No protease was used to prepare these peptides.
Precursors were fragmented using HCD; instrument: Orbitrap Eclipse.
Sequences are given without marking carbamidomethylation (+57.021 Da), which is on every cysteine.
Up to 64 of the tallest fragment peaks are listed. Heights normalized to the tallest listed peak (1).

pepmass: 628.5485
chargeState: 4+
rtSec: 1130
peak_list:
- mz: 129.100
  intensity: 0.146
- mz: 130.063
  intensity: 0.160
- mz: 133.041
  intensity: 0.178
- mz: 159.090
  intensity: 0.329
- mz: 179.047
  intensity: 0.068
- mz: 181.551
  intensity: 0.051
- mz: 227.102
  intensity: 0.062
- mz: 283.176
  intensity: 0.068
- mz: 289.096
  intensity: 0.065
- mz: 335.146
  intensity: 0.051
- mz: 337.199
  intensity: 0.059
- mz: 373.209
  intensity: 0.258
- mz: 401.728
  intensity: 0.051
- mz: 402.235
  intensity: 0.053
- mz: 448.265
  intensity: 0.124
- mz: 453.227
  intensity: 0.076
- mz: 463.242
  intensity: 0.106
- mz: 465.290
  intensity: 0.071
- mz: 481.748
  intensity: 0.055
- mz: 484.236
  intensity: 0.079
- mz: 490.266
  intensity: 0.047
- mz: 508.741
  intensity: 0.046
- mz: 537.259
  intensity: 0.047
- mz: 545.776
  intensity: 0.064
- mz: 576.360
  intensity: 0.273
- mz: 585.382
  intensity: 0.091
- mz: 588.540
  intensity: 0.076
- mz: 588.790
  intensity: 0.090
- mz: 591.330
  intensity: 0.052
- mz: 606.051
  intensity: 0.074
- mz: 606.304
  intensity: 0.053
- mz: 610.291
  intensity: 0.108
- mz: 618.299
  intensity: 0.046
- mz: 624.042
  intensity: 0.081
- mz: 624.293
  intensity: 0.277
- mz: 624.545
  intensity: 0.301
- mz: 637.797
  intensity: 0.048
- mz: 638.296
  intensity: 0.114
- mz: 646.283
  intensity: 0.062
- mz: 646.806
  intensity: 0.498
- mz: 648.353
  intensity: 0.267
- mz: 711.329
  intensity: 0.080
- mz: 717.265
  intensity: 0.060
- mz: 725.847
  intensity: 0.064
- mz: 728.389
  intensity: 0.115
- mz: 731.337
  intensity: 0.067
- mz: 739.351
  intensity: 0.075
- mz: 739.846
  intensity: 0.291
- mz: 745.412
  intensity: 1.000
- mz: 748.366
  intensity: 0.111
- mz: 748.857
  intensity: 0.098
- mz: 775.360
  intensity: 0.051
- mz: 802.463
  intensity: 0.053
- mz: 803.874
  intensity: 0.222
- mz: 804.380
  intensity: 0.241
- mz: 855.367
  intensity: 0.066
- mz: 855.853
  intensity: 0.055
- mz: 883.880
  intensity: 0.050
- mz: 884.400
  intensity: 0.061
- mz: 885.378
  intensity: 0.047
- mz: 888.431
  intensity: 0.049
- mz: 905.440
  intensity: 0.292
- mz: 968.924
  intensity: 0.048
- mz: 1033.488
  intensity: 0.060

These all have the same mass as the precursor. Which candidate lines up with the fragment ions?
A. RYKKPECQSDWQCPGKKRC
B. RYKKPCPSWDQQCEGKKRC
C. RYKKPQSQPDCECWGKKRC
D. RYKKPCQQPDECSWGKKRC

A
The number of matched b and y ions is 25 for A, 8 for B, 9 for C and 8 for D.

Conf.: high, 99%
Peak annotations: immonium C(cam) = 133.041; immonium W = 159.090; y1 = 179.047; internal PE = 227.102; internal PGK = 283.176; internal CQ = 289.096; y2 = 335.146; y6(2+) = 373.209; b6(2+) = 401.728; b3 = 448.265; y7(2+) = 453.227; y3 = 463.242; b7(2+) = 481.748; y8-NH3(2+) = 508.741; b8-NH3(2+) = 537.259; b8(2+) = 545.776; b4 = 576.360; y4 = 591.330; y9(2+) = 610.291; precursor-H2O(4+) = 624.042; precursor-NH3(4+) = 624.293; precursor-NH3(4+) iso1 = 624.545; b10-H2O(2+) = 637.797; b10-NH3(2+) = 638.296; b10(2+) = 646.806; y5 = 648.353; y11(2+) = 711.329; y6-NH3 = 728.389; y17(3+) = 731.337; b11(2+) = 739.846; y6 = 745.412; y12(2+) = 775.360; b6 = 802.463; b12(2+) = 803.874; b12(2+) iso1 = 804.380; y13(2+) = 855.367; b13(2+) = 883.880; y7-NH3 = 888.431; y7 = 905.440; y8 = 1033.488